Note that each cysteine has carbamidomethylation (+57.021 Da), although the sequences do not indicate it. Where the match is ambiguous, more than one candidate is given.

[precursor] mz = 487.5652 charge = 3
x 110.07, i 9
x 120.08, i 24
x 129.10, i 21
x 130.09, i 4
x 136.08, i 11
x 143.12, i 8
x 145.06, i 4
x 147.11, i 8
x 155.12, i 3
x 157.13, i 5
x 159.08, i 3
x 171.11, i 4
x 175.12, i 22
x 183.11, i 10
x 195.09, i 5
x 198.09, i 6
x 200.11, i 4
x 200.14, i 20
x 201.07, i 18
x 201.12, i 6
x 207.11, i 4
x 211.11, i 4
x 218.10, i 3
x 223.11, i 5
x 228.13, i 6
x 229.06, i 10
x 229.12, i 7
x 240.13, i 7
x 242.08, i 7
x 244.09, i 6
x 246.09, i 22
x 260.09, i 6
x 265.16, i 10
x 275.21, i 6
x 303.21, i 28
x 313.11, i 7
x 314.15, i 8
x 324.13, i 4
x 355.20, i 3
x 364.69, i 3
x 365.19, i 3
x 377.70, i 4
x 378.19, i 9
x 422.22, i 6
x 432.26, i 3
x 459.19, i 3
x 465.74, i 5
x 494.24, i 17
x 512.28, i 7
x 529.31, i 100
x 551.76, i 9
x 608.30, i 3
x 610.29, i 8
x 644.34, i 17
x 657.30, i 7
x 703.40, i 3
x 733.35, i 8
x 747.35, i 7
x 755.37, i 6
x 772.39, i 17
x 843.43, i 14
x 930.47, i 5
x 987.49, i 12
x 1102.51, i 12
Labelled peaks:
y1	175.12
y2	303.21
y3	432.26
y4	529.31
y4^2	265.16
y5	644.34
y6	772.39
y7	843.43
y7^2	422.22
y8	930.47
y8^2	465.74
y9	987.49
y9^2	494.24
y10	1102.51
y10^2	551.76
y11^2	608.30
b2	246.09
y4-NH3	512.28
y6-NH3	755.37
y6-H2O^2	377.70
y6-NH3^2	378.19
b2-NH3	229.06
a2	218.10
GS internal	145.06
SA internal	159.08
NL-CO internal	200.14
LD-CO internal	201.12
NL internal	228.13
LD internal	229.12
DGS-H2O internal	242.08
QD internal	244.09
DGS internal	260.09
PEK internal	355.20
Top candidate: MNLDGSAQDPEKR
Posterior probability: 0.99
Mods: none
Mass error: +0.8 ppm
Bond coverage: 11 of 12
Residues whose order the peaks leave open: M1-N2

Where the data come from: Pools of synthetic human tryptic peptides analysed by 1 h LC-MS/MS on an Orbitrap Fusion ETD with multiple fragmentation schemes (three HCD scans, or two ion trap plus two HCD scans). The sample: run type: standard. The technique used to fragment the peptides was HCD. Origin: chemical peptide synthesis.